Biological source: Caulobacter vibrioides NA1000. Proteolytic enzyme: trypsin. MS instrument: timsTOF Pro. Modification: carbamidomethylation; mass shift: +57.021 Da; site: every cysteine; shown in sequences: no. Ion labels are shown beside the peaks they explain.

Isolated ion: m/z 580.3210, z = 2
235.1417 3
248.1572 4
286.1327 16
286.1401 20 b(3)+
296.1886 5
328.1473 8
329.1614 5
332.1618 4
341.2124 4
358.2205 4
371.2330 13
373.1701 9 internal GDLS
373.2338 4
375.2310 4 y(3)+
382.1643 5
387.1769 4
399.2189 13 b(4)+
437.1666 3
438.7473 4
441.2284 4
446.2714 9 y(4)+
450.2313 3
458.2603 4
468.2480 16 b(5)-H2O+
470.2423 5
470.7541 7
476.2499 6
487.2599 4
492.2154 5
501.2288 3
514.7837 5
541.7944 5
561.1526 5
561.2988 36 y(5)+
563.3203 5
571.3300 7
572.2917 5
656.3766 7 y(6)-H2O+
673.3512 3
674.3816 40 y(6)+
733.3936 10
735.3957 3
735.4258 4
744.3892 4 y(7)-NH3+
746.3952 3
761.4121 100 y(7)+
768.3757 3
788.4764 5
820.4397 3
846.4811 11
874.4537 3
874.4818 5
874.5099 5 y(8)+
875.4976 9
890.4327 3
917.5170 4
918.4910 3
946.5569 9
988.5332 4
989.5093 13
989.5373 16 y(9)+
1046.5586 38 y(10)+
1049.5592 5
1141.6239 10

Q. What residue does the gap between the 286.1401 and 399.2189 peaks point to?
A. A gap of 113.0788 fits leucine or isoleucine (L/I), residue mass 113.0841.

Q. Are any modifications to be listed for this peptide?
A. No.

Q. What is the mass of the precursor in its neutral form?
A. From (m/z − 1.00728) × 2 we get 1158.627 Da.

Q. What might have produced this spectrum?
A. IGDLSLDASLR
Match probability: 99%
Also possible: none found

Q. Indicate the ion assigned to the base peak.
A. mz=761.4121; ion=y(7)+; description=the last 7 residues (SLDASLR), charge 1+

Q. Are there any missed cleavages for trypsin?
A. None present.